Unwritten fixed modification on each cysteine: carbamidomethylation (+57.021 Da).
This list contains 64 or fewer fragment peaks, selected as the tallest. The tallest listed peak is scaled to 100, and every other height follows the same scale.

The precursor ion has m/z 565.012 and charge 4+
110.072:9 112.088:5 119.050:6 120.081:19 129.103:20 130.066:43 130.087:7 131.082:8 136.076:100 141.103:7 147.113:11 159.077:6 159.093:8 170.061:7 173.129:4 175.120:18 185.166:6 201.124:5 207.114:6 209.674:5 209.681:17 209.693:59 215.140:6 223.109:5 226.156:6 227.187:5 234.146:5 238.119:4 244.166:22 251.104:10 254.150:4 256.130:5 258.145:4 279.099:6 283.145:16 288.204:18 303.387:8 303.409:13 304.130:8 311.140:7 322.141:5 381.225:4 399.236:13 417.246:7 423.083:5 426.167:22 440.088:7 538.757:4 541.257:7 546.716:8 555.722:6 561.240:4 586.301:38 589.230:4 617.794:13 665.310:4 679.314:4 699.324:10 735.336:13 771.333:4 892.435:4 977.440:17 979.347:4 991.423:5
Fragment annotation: 136.076 [imm Y]; 244.166 [y2]; 426.167 [b3]; 129.103 [y1-H2O]; 120.081 [imm F]; 977.440 [y8]; 283.145 [a2]; 617.794 [y11^2]; 735.336 [y6]; 147.113 [y1]; 699.324 [y12^2]; 110.072 [imm H]; 304.130 [internal-SAY-H2O]; 311.140 [b2]; 541.257 [y4]; 130.087 [y1-NH3]; 226.156 [y2-H2O]; 322.141 [internal-SAY]; 589.230 [b4]; 258.145 [internal-SAV]; 538.757 [y9^2]; 771.333 [b6-H2O]; 381.225 [y3]
Top hit: YFDYLSAYSAVNQGHCHPK - confident
Chemical formula: C102H141N27O30S
Explained intensity: 45%
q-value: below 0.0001
Organism: Drosophila melanogaster
Neutral mass: 2256.019 Da

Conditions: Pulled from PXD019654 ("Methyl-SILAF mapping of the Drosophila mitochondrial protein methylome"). Sampled organism(s): Drosophila melanogaster. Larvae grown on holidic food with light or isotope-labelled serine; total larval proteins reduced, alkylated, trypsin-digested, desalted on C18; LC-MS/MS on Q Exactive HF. Peptides were produced with trypsin as the protease. MS/MS fragmentation: HCD.